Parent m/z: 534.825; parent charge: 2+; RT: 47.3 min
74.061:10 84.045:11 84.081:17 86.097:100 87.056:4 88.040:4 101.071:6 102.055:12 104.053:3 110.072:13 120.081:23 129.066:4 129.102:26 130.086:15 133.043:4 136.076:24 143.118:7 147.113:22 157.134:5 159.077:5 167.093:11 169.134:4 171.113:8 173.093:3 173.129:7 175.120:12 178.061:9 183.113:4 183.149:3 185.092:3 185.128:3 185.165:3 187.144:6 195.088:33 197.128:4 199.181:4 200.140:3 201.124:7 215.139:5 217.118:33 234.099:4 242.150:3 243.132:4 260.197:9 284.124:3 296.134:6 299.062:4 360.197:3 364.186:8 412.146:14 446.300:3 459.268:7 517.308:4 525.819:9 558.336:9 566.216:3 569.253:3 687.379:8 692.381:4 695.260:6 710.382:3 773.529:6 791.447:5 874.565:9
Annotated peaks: 147.113 = y1 +K | 260.197 = y2 +I | 446.300 = y4 +SV | 874.565 = y8 | 195.088 = b2 +GH | 296.134 = b3 +T | 710.382 = b7 | 129.102 = y1-H2O | 130.086 = y1-NH3 | 791.447 = b8-H2O | 167.093 = a2 | 525.819 = parent-H2O^2 | 74.061 = Imm-T | 84.081 = Imm-K-NH3 | 86.097 = Imm-L/I | 110.072 = Imm-H
Peptide: GHTTLLSVIK [near certain]
Share of listed intensity explained: 47%; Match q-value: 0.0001; Protein: Malate dehydrogenase (GL50803_0014285, A8BE38); Order taken from the database: G1-H2, T4-L6

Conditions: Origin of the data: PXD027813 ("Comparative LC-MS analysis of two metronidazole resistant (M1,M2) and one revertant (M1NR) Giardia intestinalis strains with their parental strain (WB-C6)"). organism=Giardia lamblia ATCC 50803. The sample: material: trophozoite cells; medium: TYI-S-33; strain: WB-C6; genotype: parental, metronidazole sensitive. Proteins were proteolysed with trypsin. MS2 spectra: HCD, acquired on Q Exactive Plus.